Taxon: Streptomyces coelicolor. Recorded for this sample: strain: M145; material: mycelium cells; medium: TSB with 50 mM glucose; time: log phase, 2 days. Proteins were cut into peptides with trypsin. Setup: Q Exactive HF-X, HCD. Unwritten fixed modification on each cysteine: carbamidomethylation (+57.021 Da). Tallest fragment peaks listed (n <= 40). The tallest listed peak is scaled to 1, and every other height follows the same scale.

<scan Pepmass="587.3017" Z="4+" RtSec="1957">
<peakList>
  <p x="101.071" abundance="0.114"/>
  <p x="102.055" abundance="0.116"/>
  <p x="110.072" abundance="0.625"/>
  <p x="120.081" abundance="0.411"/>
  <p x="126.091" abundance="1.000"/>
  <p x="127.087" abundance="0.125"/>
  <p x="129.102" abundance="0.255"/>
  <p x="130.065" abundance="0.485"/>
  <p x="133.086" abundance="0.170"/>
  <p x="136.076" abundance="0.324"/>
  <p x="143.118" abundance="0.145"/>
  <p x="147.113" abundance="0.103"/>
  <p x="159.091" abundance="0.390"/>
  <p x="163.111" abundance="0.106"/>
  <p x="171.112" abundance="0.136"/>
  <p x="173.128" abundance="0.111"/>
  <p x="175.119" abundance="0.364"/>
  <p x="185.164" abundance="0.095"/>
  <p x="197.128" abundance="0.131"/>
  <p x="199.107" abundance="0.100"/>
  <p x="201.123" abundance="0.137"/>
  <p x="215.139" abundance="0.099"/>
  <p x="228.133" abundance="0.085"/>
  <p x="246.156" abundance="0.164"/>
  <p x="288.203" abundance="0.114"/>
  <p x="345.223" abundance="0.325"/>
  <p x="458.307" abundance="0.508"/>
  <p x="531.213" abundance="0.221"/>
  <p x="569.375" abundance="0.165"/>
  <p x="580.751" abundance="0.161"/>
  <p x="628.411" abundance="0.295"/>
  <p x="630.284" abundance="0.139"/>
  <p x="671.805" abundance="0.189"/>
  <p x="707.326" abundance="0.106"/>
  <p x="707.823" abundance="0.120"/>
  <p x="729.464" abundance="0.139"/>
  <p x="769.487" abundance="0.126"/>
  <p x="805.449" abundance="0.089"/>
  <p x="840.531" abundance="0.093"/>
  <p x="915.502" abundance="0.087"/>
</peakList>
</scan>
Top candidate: GEVHDEAGEHVVTAWTK(+42.01)LVAR [0.90]
Precursor error: +0.5 ppm | Explained intensity: 62% | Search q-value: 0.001 | Species: Streptomyces coelicolor | Precursor neutral mass: 2345.178 Da
Peak labels:
| m/z | ion |
|---|---|
| 126.091 | imm K(ac)-NH3 |
| 110.072 | imm H |
| 458.307 | y4 |
| 159.091 | imm W |
| 175.119 | y1 |
| 345.223 | y3 |
| 628.411 | y5 |
| 531.213 | b10++ |
| 671.805 | b13-H2O++ |
| 246.156 | y2 |
| 580.751 | b11++ |
| 143.118 | imm K(ac) |
| 630.284 | b12++ |
| 729.464 | y6 |
| 201.123 | int(VT) |
| 171.112 | int(VA) |
| 707.823 | b14-H2O++ M+1 |
| 102.055 | imm E |
| 173.128 | int(VT-CO) |
| 707.326 | b14-H2O++ |